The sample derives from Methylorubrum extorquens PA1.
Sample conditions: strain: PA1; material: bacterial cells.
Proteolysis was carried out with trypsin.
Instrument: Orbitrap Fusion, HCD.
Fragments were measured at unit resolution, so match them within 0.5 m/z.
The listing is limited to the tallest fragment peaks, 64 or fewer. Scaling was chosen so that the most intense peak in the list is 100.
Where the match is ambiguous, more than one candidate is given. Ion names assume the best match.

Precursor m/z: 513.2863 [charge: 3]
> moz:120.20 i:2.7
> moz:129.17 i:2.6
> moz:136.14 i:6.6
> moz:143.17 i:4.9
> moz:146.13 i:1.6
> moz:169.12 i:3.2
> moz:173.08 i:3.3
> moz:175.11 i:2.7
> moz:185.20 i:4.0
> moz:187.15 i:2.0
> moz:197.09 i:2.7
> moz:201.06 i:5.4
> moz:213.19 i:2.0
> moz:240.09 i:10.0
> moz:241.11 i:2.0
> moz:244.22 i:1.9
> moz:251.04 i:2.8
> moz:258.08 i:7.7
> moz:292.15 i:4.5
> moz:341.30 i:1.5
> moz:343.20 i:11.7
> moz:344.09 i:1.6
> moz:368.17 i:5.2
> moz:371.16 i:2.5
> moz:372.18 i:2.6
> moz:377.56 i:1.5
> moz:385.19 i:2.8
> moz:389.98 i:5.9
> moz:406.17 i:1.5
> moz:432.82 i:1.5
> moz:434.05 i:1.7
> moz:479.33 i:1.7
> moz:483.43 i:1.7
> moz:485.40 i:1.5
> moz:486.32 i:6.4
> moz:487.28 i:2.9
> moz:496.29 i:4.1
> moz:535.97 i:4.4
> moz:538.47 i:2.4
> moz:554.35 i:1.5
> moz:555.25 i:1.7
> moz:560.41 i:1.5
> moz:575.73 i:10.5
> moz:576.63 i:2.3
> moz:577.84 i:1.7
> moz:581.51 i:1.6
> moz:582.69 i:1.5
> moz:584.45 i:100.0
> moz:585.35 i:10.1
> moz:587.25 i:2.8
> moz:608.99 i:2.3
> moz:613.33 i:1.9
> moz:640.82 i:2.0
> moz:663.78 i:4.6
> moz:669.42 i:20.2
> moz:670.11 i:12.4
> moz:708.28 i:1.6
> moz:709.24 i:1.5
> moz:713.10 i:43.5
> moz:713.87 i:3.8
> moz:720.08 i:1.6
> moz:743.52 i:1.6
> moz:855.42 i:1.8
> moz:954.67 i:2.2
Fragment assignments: 584.45 = y11++, 713.10 = y14++, 669.42 = y13++, 343.20 = a4, 575.73 = y11-NH3++ or y11-H2O++, 240.09 = b3-H2O, 258.08 = b3, 486.32 = y9++, 201.06 = b2, 535.97 = y10++, 173.08 = a2, 587.25 = y6, 175.11 = y1, 372.18 = y7++, 371.16 = b4, 640.82 = y12++
Candidates, best first: {"ISGIPVVERGPNGSR": "99%"}
Mods: none | Elemental formula: C65H112N22O21 | Calculated monoisotopic mass: 1536.8372 Da | Precursor mass error: -0.1 ppm | Explained intensity: 63% | From protein: Inosine-5'-monophosphate dehydrogenase (guaB, A0A1S1P243) | Residues: 122-136 | Organism: Methylorubrum extorquens | Observed mass: 1536.837 Da | Residues the ladder does not order: V7-E8, G10-S14